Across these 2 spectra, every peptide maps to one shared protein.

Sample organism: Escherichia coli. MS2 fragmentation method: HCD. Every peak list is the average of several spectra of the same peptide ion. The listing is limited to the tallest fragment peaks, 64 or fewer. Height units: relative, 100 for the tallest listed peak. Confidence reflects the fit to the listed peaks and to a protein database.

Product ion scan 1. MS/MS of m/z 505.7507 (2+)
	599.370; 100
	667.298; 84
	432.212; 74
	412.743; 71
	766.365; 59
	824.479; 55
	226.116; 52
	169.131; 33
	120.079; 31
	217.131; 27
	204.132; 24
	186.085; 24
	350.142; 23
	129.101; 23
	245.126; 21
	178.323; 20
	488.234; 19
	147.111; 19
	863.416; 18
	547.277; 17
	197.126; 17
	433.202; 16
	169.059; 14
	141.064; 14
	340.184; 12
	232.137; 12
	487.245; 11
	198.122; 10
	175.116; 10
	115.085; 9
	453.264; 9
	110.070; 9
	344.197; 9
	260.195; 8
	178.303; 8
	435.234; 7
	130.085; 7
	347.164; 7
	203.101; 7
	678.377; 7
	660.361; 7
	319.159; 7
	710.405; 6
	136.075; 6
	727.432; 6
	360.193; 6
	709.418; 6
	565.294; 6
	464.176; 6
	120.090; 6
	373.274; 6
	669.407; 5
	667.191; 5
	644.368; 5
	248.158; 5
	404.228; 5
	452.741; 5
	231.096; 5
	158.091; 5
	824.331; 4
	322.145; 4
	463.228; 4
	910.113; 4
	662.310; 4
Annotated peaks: 147.111 y1 | 204.132 y2 | 319.159 y3 | 433.202 y4 | 667.298 y6 | 766.365 y7 | 863.416 y8 | 432.212 y8++ | 245.126 b2 | 344.197 b3 | 129.101 y1-H2O | 130.085 y1-NH3 | 217.131 a2 | 360.193 internal PVY | 464.176 internal YAND | 120.079 F immonium | 136.075 Y immonium
Candidate sequences:
1. FPVYANDGK - firm

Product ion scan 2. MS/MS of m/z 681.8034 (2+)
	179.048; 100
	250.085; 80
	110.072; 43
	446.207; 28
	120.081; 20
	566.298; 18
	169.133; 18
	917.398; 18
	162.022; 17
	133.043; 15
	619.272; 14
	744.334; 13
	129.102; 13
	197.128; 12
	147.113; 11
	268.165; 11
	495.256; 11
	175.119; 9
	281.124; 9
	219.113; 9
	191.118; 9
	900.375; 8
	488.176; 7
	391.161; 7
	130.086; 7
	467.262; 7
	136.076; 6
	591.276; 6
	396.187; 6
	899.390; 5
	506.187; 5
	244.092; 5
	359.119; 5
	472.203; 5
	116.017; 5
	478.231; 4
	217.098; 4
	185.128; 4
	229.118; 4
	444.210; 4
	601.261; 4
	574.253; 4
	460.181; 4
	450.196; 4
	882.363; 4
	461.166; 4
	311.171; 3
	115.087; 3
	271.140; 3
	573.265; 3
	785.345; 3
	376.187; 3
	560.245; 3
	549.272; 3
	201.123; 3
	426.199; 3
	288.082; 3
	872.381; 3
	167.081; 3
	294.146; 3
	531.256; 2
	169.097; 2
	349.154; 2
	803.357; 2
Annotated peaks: 179.048 y1 | 250.085 y2 | 349.154 y3 | 446.207 y4 | 560.245 y5 | 744.334 y7 | 219.113 b2 | 391.161 b4 | 506.187 b5 | 619.272 b6 | 803.357 b8 | 917.398 b9 | 488.176 b5-H2O | 601.261 b6-H2O | 785.345 b8-H2O | 899.390 b9-H2O | 900.375 b9-NH3 | 191.118 a2 | 591.276 a6 | 169.133 internal PV-CO | 197.128 internal PV | 201.123 internal DL-CO | 229.118 internal DL | 244.092 internal AGD | 268.165 internal PVA | 288.082 internal GDD | 311.171 internal NPV | 359.119 internal AGDD | 396.187 internal PSNP | 495.256 internal PSNPV | 566.298 internal PSNPVA | 120.081 F immonium | 133.043 C(cam) immonium
Candidate sequences:
1. FAGDDLPSNPVAC(+57.02) - firm

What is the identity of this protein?
Glycine--tRNA ligase beta subunit (glyS, P00961).

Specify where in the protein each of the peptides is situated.
FPVYANDGK (288-296), FAGDDLPSNPVAC (438-450).

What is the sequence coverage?
22 of 689 residues; coverage 3%.